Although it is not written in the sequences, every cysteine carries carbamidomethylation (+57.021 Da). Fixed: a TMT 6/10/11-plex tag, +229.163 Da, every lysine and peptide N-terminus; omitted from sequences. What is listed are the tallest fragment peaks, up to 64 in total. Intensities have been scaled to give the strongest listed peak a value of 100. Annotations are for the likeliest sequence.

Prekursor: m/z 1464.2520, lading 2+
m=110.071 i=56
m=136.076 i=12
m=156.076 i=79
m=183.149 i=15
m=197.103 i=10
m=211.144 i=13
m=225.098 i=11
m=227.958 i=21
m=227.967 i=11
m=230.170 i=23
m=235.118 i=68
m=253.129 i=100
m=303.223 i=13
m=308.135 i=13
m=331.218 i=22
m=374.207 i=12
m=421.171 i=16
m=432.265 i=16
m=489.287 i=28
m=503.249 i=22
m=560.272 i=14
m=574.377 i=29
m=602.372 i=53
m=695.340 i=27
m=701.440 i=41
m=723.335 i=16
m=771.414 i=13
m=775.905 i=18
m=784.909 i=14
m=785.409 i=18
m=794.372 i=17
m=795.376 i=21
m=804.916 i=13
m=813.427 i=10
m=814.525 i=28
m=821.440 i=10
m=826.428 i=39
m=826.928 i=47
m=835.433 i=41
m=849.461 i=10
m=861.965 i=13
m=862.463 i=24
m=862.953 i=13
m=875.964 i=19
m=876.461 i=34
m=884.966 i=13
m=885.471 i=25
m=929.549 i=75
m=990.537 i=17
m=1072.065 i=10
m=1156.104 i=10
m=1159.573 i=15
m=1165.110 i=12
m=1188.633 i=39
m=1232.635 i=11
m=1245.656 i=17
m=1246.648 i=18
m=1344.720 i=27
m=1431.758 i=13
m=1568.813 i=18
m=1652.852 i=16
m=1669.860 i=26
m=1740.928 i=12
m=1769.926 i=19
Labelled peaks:
156.076  y1
253.129  y2
1159.573  y10
331.218  b1
432.265  b2
489.287  b3
602.372  b4
701.440  b5
814.525  b6
929.549  b7
1188.633  b10
1245.656  b11
1344.720  b12
1431.758  b13
1568.813  b14
784.909  b14^2+
1669.860  b15
835.433  b15^2+
884.966  b16^2+
235.118  y2-H2O
775.905  b14-H2O^2+
826.428  b15-H2O^2+
875.964  b16-H2O^2+
303.223  a1
574.377  a4
183.149  internal PI-CO
197.103  internal SH-CO
211.144  internal PI
225.098  internal SH
374.207  internal PIY
421.171  internal EGYA
503.249  internal PIYE
560.272  internal PIYEG
723.335  internal PIYEGY
110.071  imm(H)
136.076  imm(Y)
230.170  tag ion
785.409  b14^2+ M+1
826.928  b15-H2O^2+ M+1
876.461  b16-H2O^2+ M+1
885.471  b16^2+ M+1
Peptide call: TTGIVLDSGDGVSHTVPIYEGYALPH (near certain)
Modifications: only the fixed ones; Molecular formula: C129[13C]4H204N31[15N]O42; Theoretical neutral mass: 2926.4915 Da; Share of listed intensity explained: 78%; Bonds covered: 16 of 25; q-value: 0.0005

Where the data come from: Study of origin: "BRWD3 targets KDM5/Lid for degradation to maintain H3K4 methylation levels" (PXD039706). The sample is from Drosophila melanogaster. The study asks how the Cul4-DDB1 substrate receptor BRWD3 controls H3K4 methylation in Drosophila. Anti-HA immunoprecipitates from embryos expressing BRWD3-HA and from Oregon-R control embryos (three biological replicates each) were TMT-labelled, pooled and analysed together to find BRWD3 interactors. Enzyme: trypsin. Instrument: Orbitrap Fusion; fragmentation: HCD.